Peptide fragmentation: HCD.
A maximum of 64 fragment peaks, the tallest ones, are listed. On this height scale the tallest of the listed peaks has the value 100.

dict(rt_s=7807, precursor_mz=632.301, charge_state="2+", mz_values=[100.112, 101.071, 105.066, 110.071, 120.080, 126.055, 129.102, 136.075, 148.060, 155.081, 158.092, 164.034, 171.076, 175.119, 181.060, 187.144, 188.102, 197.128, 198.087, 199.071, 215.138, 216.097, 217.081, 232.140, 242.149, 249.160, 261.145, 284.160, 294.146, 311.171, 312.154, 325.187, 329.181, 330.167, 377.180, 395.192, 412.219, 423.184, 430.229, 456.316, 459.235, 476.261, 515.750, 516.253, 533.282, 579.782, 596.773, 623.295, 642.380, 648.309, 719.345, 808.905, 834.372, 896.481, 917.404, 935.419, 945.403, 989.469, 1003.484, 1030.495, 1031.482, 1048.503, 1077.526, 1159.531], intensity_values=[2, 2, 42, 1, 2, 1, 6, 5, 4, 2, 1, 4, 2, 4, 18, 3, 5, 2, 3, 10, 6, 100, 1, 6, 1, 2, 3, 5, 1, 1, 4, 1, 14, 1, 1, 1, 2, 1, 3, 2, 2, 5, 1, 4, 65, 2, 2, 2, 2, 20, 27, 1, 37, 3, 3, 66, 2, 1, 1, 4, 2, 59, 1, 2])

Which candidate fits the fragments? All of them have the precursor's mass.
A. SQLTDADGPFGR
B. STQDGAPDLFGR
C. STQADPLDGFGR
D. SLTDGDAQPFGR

Option A.

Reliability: almost certain, 99%
Fragment ions: 101.071 is Q immonium, 120.080 is F immonium, 155.081 is int GP, 158.092 is y1-NH3, 175.119 is y1, 187.144 is int LT-CO, 188.102 is a2, 197.128 is int LT-H2O, 198.087 is b2-H2O, 199.071 is b2-NH3, 215.138 is int LT, 216.097 is b2, 217.081 is int TD, 232.140 is y2, 242.149 is int QL, 311.171 is b3-H2O, 312.154 is b3-NH3, 329.181 is b3, 330.167 is int LTD, 412.219 is b4-H2O, 430.229 is b4, 459.235 is y4-NH3, 476.261 is y4, 515.750 is y10-H2O++, 516.253 is y5-NH3, 533.282 is y5, 579.782 is y11-H2O++, 623.295 is precursor-H2O++, 648.309 is y6, 719.345 is y7, 834.372 is y8, 917.404 is y9-H2O, 935.419 is y9, 1030.495 is y10-H2O, 1031.482 is y10-NH3, 1048.503 is y10, 1159.531 is y11-NH3